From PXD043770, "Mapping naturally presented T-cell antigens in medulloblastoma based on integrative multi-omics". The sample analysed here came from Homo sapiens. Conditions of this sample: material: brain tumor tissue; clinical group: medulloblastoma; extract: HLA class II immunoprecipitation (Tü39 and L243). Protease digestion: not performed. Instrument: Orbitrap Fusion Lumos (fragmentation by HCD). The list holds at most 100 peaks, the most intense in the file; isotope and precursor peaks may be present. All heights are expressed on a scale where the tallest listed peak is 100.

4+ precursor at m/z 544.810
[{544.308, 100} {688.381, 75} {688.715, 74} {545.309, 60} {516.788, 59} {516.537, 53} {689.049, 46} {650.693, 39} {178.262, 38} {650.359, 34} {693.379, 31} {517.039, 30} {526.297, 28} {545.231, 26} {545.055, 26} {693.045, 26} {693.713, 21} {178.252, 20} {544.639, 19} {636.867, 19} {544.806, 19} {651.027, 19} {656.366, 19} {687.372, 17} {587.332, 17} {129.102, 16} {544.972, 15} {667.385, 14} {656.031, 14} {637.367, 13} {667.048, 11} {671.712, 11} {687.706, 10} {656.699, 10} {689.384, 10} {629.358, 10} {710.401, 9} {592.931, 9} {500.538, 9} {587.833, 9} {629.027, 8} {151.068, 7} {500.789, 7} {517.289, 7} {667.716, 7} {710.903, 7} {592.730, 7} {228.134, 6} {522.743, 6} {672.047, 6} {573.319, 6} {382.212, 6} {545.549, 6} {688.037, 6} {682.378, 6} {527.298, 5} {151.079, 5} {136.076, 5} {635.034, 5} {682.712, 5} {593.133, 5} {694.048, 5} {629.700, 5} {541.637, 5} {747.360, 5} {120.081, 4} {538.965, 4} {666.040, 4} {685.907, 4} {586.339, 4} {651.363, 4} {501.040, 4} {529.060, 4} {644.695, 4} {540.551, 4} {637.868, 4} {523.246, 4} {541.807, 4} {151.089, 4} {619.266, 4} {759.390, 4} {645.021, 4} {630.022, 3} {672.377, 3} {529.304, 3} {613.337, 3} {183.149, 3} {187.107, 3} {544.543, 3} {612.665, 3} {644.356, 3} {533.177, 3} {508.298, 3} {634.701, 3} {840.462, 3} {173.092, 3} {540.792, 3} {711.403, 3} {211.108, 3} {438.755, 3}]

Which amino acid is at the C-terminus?
That is aspartate (D).

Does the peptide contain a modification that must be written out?
Yes, list oxidation on M6.

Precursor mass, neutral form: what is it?
The neutral mass is 2175.211 Da, from (m/z − 1.00728) × 4.

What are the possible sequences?
IPGTKM(ox)IFVGIKKKEERAD (very strong)

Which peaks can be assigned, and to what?
immonium F at 120.08, a(2) at 183.15, y(18)++++ at 516.54, y(18)++++ isotope at 516.79, y(18)++++ 2nd isotope at 517.04, y(18)++++ 3rd isotope at 517.29, p-NH3++++ at 540.55, p++++ at 544.81, p++++ isotope at 545.06, p++++ 2nd isotope at 545.31, b(11)++ at 587.33, b(11)++ isotope at 587.83, y(5) at 619.27, y(11)++ at 636.87, y(11)++ isotope at 637.37, y(11)++ 2nd isotope at 637.87, y(17)+++ at 656.03, y(17)+++ isotope at 656.37, y(17)+++ 2nd isotope at 656.70, y(18)+++ at 688.38, y(18)+++ isotope at 688.72, y(18)+++ 2nd isotope at 689.05, y(18)+++ 3rd isotope at 689.38, y(12)++ at 710.40, y(12)++ isotope at 710.90, y(12)++ 2nd isotope at 711.40, y(6) at 747.36, y(14)++ at 840.46